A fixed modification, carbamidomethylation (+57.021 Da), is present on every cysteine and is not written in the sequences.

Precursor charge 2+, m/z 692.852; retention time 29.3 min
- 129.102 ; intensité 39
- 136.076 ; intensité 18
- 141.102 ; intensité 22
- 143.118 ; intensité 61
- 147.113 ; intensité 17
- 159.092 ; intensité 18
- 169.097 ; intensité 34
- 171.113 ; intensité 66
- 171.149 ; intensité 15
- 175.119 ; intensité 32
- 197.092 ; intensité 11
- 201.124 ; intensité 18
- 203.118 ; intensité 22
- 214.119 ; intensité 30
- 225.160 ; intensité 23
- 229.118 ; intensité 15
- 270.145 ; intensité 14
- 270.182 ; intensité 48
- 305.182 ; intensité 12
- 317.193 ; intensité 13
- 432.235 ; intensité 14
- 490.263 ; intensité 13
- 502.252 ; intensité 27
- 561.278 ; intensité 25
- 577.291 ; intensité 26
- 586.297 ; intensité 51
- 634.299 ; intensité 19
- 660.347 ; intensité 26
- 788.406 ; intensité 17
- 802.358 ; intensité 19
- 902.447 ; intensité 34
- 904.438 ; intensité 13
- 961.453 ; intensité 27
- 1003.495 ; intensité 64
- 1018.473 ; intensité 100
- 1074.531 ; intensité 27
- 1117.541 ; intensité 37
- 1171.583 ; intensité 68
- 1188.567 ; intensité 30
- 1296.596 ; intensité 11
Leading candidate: VNPATNQVEAWR [99%]
PTMs: none
Bonds covered: 9 of 11
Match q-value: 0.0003
Precursor neutral mass: 1383.689 Da
Residues the ladder does not order: V1-N2, A10-W11
Marked peaks:
- 129.102 ; intensité 39 "none"
- 136.076 ; intensité 18 "none"
- 141.102 ; intensité 22 "int PA-CO"
- 143.118 ; intensité 61 "none"
- 147.113 ; intensité 17 "none"
- 159.092 ; intensité 18 "imm(W)"
- 169.097 ; intensité 34 "int PA"
- 171.113 ; intensité 66 "none"
- 171.149 ; intensité 15 "none"
- 175.119 ; intensité 32 "y1+"
- 197.092 ; intensité 11 "b2-NH3+"
- 201.124 ; intensité 18 "int VE-CO"
- 203.118 ; intensité 22 "none"
- 214.119 ; intensité 30 "b2+"
- 225.160 ; intensité 23 "none"
- 229.118 ; intensité 15 "int VE"
- 270.145 ; intensité 14 "int PAT"
- 270.182 ; intensité 48 "none"
- 305.182 ; intensité 12 "none"
- 317.193 ; intensité 13 "none"
- 432.235 ; intensité 14 "y3+"
- 490.263 ; intensité 13 "none"
- 502.252 ; intensité 27 "y8++"
- 561.278 ; intensité 25 "y4+"
- 577.291 ; intensité 26 "y10-H2O++"
- 586.297 ; intensité 51 "y10++"
- 634.299 ; intensité 19 "none"
- 660.347 ; intensité 26 "y5+"
- 788.406 ; intensité 17 "y6+"
- 802.358 ; intensité 19 "none"
- 902.447 ; intensité 34 "y7+"
- 904.438 ; intensité 13 "none"
- 961.453 ; intensité 27 "none"
- 1003.495 ; intensité 64 "y8+"
- 1018.473 ; intensité 100 "none"
- 1074.531 ; intensité 27 "y9+"
- 1117.541 ; intensité 37 "none"
- 1171.583 ; intensité 68 "y10+"
- 1188.567 ; intensité 30 "none"
- 1296.596 ; intensité 11 "none"

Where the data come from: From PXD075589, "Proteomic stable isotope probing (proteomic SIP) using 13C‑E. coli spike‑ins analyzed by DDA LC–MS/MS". Conditions of this sample: organism: mouse gut microbiome with Escherichia coli spike-in; material: feces peptides spiked with E. coli peptides; treatment: 13C-labeled E. coli peptide spike-in; dose: 2 atom% 13C. Digestion of the proteins employed trypsin. MS/MS on Orbitrap Fusion, fragmentation by HCD.